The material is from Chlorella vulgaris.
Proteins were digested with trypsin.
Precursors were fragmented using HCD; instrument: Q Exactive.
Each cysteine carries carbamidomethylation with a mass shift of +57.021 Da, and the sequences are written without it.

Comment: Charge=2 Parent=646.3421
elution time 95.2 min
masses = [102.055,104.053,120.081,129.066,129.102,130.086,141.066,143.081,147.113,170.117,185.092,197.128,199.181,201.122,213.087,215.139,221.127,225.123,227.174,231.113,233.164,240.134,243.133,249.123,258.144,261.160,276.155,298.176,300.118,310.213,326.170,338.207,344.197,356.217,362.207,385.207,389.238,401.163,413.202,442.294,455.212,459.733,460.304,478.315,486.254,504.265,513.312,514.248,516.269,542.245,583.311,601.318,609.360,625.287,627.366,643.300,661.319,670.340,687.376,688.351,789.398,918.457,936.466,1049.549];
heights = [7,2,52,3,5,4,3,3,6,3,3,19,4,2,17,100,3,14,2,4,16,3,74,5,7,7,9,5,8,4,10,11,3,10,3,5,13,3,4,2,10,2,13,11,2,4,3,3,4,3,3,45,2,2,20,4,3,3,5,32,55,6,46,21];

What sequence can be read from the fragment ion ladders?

Precursor m/z 646.3421 at 2+ works out to 1290.670 Da neutral mass.

y series, C-terminal residue first, counted from water plus a proton (19.018):
y1 147.113: +128.095 = K
y2 276.155: +129.042 = E
y3 389.238: +113.083 = L/I
y4 504.265: +115.027 = D
y5 601.318: +97.053 = P
y6 688.351: +87.033 = S
y7 789.398: +101.047 = T
y8 936.466: +147.068 = F
y9 1049.549: +113.083 = L/I
The whole peptide (MH+) lies 242.13 above the last y ion, matching a gap that may be E + L/I, or K + N (this step gives no order)

b series | from N-terminus | start H+ (1.007):
b2 243.133: +242.126 = a gap that may be E + L/I, or K + N (this step gives no order)
b3 356.217: +113.084 = L/I

Together the steps give [242.126]LFTSPDLEK, with each open stretch written as its mass. I and L are not distinguished.

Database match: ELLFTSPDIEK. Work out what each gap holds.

EL weighs 242.127, for the gap of 242.126.
Peptide mass: 1290.671 Da (calculated).

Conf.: near certain
Peak annotations:
147.113: y1
276.155: y2
389.238: y3
504.265: y4
601.318: y5
688.351: y6
789.398: y7
936.466: y8
1049.549: y9
243.133: b2
356.217: b3
129.102: y1-H2O
130.086: y1-NH3
258.144: y2-H2O
486.254: y4-H2O
583.311: y5-H2O
670.340: y6-H2O
918.457: y8-H2O
459.733: y8-H2O(2+)
516.269: y9-H2O(2+)
225.123: b2-H2O
338.207: b3-H2O
102.055: a1
215.139: a2
185.092: SP internal
199.181: LL-CO internal
213.087: PD internal
221.127: FT-CO internal
227.174: LL internal
231.113: FT-H2O internal
233.164: LF-CO internal
249.123: FT internal
261.160: LF internal
300.118: SPD internal
326.170: PDI internal
344.197: LFT-H2O internal
362.207: LFT internal
401.163: TSPD internal
413.202: SPDI internal
455.212: PDIE internal
120.081: imm. F